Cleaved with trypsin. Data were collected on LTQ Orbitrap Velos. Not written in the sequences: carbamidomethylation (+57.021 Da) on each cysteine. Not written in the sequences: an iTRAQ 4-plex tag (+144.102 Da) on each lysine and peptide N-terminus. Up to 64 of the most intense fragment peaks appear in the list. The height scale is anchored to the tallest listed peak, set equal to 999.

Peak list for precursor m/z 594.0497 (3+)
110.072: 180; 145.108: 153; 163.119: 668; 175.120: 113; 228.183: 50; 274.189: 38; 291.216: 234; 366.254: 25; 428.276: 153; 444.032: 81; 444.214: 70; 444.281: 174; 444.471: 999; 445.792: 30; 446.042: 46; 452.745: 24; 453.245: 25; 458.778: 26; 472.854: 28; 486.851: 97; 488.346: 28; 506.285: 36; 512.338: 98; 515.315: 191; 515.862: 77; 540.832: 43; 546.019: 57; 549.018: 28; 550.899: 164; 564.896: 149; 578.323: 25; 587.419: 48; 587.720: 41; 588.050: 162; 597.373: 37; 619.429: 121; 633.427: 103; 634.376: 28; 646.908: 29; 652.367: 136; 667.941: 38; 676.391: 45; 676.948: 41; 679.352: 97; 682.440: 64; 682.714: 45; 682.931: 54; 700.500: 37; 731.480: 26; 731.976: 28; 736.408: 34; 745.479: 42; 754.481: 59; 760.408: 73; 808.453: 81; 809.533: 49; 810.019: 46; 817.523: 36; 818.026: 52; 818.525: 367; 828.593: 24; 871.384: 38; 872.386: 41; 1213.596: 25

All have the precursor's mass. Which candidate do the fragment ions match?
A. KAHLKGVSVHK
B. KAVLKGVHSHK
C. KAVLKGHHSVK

Option B: KAVLKGVHSHK.

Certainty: 99%
Identified fragments: 110.072 is Imm-H, 145.108 is whole tag, 274.189 is y_1-NH3, 291.216 is y_1, 428.276 is y_2, 486.851 is b_5++, 488.346 is b_2, 540.832 is y_7++, 564.896 is b_7++, 587.419 is b_3, 588.050 is prec-H2O+++, 597.373 is y_8++, 633.427 is b_8++, 646.908 is y_9++, 652.367 is y_4, 667.941 is b_9-H2O++, 676.948 is b_9++, 700.500 is b_4, 745.479 is b_10++, 808.453 is y_6